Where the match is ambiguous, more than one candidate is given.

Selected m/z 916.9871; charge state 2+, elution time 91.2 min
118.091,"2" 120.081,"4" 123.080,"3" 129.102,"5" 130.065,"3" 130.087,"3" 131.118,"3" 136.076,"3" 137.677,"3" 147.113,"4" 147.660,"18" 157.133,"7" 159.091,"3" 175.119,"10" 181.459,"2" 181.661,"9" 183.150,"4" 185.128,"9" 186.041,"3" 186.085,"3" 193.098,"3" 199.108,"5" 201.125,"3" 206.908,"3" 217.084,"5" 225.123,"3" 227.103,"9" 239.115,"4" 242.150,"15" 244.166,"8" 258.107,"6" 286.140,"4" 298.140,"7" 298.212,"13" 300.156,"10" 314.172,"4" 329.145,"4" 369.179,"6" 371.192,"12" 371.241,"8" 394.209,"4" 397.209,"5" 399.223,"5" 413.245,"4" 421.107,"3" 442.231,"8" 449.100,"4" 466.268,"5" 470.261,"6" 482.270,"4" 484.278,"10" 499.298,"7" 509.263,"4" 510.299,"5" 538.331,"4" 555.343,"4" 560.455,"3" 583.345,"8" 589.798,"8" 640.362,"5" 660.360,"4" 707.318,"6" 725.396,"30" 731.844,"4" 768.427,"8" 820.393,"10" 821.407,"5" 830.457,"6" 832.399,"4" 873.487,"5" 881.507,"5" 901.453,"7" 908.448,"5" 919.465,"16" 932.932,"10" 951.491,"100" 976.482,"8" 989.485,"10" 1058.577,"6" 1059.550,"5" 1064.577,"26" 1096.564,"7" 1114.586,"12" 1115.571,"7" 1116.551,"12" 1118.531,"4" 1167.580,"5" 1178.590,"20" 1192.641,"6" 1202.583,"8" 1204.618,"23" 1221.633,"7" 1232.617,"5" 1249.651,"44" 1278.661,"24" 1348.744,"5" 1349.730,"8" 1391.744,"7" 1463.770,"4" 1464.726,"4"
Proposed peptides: {"LQEAIGYDLAVTDVTPK": "99%"}
Calculated mass: 1831.9567 Da
Intensity explained: 17%
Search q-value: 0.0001
Protein match: L-lysine N6-monooxygenase MbtG (mbtG, P9WKF7)
Protein positions: 363-379
Observed mass: 1831.960 Da
Ion assignments:
y1+ +K: 147.11
y2+ +P: 244.17
y6+: 660.36
y8+ +AV: 830.46
y10+ +DL: 1058.58
y11+ +Y: 1221.63
y12+ +G: 1278.66
y13+ +I: 1391.74
b2+ +LQ: 242.15
b3+ +E: 371.19
b4+ +A: 442.23
y1-H2O+: 129.10
y1-NH3+: 130.09
y11-NH3+: 1204.62
b2-NH3+: 225.12
imm(Y): 136.08
Probably mixed in: ALLADVGQLPEPEQPVR (2+), giving y1+ 175.12, b2+ 185.13, b3+ 298.21, y3+ 371.24, b5+ 484.28, y4+ 499.30, b6+ 583.35, y6+ 725.40, b8+ 768.43, b9+ 881.51, y8+ 951.49, y9+ 1064.58, y10+ 1192.64, y11+ 1249.65

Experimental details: Organism(s): Mycobacterium tuberculosis H37Rv. Digestion: trypsin. Analysis was carried out on Orbitrap Eclipse.